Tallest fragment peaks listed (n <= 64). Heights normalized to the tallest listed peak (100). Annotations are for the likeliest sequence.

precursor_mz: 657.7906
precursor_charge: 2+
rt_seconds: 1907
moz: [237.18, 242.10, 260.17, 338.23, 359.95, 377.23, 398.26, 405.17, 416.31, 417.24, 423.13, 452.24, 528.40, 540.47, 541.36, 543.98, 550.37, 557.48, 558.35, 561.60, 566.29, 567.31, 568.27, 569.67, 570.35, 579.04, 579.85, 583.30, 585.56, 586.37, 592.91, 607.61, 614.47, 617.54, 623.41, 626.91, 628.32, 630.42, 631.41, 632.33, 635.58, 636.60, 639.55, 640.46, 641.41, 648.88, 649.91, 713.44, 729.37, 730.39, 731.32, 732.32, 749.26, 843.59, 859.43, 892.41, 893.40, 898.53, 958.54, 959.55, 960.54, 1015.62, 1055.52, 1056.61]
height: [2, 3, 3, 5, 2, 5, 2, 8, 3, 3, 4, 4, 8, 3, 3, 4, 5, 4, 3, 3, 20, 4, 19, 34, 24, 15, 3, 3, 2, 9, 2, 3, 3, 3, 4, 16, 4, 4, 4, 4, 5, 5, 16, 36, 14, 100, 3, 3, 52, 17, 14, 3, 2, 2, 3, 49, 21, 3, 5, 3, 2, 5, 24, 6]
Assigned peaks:
338.23: y2 +YR
452.24: y3 +N
566.29: y4 +N
729.37: y5 +Y
892.41: y6 +Y
1055.52: y7 +Y
528.40: y7^2
579.04: y8^2 +T
260.17: b3 +TGT
423.13: b4 +Y
586.37: b5 +Y
749.26: b6 +Y
242.10: b3-H2O
405.17: b4-H2O
568.27: b5-H2O
648.88: prec-H2O^2
567.31: y4+i
730.39: y5+i
893.40: y6+i
1056.61: y7+i
Assignment: TGTYYYNNYR
Match confidence: firm, 99%
Modified residues: none; Elemental formula: C60H79N15O19; Calculated mass: 1313.5677 Da; Bonds covered: 7 of 9; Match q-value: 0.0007; Neutral mass: 1313.567 Da

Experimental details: Recorded for this sample: medium: YCFA medium. Proteins were cut into peptides with trypsin. Fragment ions were generated by CID. MS2 resolution: low (0.5 m/z tolerance).